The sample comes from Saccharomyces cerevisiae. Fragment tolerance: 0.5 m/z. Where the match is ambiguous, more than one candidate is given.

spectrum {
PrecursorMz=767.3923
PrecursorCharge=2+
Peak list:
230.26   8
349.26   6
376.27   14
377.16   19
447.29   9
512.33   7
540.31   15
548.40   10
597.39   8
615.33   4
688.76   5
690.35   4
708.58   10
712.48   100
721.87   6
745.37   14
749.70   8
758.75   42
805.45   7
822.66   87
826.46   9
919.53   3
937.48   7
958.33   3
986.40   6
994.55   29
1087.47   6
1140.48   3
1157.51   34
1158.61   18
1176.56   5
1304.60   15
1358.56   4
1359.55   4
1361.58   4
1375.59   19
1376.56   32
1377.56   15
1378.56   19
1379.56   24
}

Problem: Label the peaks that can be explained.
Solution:
376.27 → y1
447.29 → y2
548.40 → y3
708.58 → y4
822.66 → y5
937.48 → y6
994.55 → y7
1157.51 → y8
377.16 → b1
540.31 → b2
597.39 → b3
712.48 → b4
826.46 → b5
986.40 → b6
1087.47 → b7
690.35 → y4-H2O
805.45 → y5-NH3
919.53 → y6-H2O
349.26 → a1
512.33 → a2
958.33 → a6
758.75 → precursor-H2O 2+

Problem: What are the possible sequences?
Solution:
1) (+229.16)-FYGDNC(+57.02)TAK(+229.16) | near certain

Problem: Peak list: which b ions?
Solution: b1, b2, b3, b4, b5, b6 and b7.